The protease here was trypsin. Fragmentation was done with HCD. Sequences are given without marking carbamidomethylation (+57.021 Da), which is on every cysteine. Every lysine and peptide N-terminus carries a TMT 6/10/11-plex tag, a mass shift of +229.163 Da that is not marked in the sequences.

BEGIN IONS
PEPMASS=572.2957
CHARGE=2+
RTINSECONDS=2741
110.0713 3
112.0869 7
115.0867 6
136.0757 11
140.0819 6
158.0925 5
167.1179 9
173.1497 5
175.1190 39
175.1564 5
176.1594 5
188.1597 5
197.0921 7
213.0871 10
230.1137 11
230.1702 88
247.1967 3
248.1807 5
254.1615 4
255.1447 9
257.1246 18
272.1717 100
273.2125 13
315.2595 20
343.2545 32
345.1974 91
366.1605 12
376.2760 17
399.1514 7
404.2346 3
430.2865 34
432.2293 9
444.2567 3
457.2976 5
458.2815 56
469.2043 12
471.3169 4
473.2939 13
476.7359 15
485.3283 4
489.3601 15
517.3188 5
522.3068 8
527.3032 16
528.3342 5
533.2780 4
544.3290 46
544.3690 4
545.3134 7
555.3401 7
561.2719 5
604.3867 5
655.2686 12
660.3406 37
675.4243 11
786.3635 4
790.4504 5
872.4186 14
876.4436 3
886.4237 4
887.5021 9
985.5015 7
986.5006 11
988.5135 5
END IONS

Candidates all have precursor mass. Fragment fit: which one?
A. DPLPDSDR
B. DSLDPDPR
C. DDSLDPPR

Choice B (DSLDPDPR).

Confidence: 99%
Peak annotations:
112.0869 → imm(R-NH3)
158.0925 → y1-NH3
175.1190 → y1
230.1702 → cleaved tag
254.1615 → y2-H2O
255.1447 → y2-NH3
272.1717 → y2
345.1974 → b1
404.2346 → a2
432.2293 → b2
517.3188 → a3
527.3032 → b3-H2O
545.3134 → b3
660.3406 → b4
872.4186 → b6